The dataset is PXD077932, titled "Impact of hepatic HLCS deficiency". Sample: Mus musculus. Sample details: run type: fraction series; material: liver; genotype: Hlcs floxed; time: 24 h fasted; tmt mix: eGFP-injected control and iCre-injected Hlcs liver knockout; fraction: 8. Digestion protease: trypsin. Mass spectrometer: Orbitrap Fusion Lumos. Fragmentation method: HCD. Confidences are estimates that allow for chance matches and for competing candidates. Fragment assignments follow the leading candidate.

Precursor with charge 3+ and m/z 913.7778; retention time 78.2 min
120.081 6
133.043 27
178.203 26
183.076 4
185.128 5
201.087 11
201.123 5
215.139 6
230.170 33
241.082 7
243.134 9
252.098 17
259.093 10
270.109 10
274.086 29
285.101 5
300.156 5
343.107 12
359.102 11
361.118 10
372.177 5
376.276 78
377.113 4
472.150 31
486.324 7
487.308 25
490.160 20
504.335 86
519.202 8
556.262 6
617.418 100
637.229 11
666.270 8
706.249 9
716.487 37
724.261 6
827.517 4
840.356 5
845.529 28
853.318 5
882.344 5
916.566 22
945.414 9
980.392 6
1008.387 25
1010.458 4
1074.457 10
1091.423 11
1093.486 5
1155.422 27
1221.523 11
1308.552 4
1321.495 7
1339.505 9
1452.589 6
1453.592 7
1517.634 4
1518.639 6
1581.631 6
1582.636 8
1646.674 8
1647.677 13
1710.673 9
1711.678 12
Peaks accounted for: 376.276 = y1 +K(+229.16); 504.335 = y2 +Q; 617.418 = y3 +L; 716.487 = y4 +V; 845.529 = y5 +E; 916.566 = y6 +A; 274.086 = b2 +(+42.01)-AC(+57.02); 361.118 = b3 +S; 490.160 = b4 +E; 637.229 = b5 +F; 724.261 = b6 +S; 1008.387 = b8 +FH; 1155.422 = b9 +M(+15.99); 1339.505 = b11 +PS; 1452.589 = b12 +L; 1581.631 = b13 +E; 1710.673 = b14 +E; 486.324 = y2-18; 487.308 = y2-17; 827.517 = y5-18; 343.107 = b3-18; 472.150 = b4-18; 706.249 = b6-18; 853.318 = b7-18; 1091.423 = b9-64; 1321.495 = b11-18; 1517.634 = b13-64; 1646.674 = b14-64; 980.392 = a8; 183.076 = internal-AE-18; 185.128 = internal-LA; 201.087 = internal-AE; 201.123 = internal-SL; 215.139 = internal-LE-28; 241.082 = internal-EE-18; 243.134 = internal-LE; 259.093 = internal-EE; 285.101 = internal-HM(+15.99); 300.156 = internal-AEV; 359.102 = internal-C(+57.02)SE-18; 372.177 = internal-LEE; 377.113 = internal-C(+57.02)SE; 519.202 = internal-SFHM(+15.99); 556.262 = internal-PSLEE; 120.081 = immonium F; 133.043 = immonium C(cam); 230.170 = cleaved tag; 1453.592 = b12 isotope; 1518.639 = b13-64 isotope; 1582.636 = b13 isotope; 1647.677 = b14-64 isotope; 1711.678 = b14 isotope
Top candidate: (+42.01)-AC(+57.02)SEFSFHM(+15.99)PSLEELAEVLQK(+229.16) (very high, 99%)
Elemental formula: C118[13C]4H188N27[15N]O39S2; Calculated mass: 2738.3134 Da; Matched intensity: 88%; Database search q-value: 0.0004; Protein's organism: Mus musculus; Measured neutral mass: 2738.312 Da